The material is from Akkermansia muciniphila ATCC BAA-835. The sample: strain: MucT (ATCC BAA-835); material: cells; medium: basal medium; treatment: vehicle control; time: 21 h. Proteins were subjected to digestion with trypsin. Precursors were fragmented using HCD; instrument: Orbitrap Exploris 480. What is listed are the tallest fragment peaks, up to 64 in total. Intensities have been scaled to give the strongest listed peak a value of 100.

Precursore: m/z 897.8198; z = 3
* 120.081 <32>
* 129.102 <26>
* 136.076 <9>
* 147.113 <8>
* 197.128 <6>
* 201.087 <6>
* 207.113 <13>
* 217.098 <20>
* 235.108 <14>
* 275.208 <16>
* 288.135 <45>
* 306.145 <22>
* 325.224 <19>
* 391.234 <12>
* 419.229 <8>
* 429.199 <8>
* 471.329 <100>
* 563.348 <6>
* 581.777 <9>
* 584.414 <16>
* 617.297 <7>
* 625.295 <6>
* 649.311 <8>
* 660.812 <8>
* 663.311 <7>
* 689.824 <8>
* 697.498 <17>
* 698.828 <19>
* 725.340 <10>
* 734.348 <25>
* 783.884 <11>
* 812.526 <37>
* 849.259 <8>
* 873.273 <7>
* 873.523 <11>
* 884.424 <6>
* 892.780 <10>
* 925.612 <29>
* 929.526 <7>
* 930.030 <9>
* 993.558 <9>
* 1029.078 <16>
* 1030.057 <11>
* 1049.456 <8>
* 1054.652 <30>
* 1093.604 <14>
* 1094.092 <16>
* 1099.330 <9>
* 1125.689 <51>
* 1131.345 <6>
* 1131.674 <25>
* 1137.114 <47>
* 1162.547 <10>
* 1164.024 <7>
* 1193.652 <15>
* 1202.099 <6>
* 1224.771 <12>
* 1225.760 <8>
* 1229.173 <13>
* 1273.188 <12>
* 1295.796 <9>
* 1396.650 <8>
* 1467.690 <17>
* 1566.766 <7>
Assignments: F immonium = 120.08 | y1-18 = 129.10 | Y immonium = 136.08 | y1 = 147.11 | int. PV = 197.13 | int. EA = 201.09 | a2 = 207.11 | b2-18 = 217.10 | b2 = 235.11 | y2 = 275.21 | b3-18 = 288.14 | b3 = 306.15 | int. PVK = 325.22 | a4 = 391.23 | b4 = 419.23 | int. AELD = 429.20 | y4 = 471.33 | y10^2+ = 563.35 | b11^2+ = 581.78 | y5 = 584.41 | b6-18 = 617.30 | b12^2+ = 663.31 | b13-18^2+ = 689.82 | y6 = 697.50 | b13^2+ = 698.83 | b14-18^2+ = 725.34 | b14^2+ = 734.35 | b15^2+ = 783.88 | y7 = 812.53 | y8 = 925.61 | y17^2+ = 929.53 | y17^2+ M+1 = 930.03 | y18^2+ = 993.56 | y19^2+ = 1029.08 | y9 = 1054.65 | y20^2+ = 1093.60 | y10 = 1125.69 | y21^2+ = 1137.11 | b11 = 1162.55 | y22^2+ = 1193.65 | y23^2+ = 1229.17 | y12 = 1295.80 | b13 = 1396.65 | b14 = 1467.69 | b15 = 1566.77
Hits: {"FSALSEAQGRDYAAVAELDIIPVKK": "99%"}
PTMs: none | Calculated monoisotopic mass: 2690.4279 Da | Intensity explained: 82% | Bonds covered: 20 of 24 | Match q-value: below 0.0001 | From protein: beta-galactosidase (Amuc_0824, B2UQC2) | Organism: Akkermansia muciniphila | Observed mass: 2690.438 Da | Order not shown by the fragments: F1-S2, G9-D11, P22-V23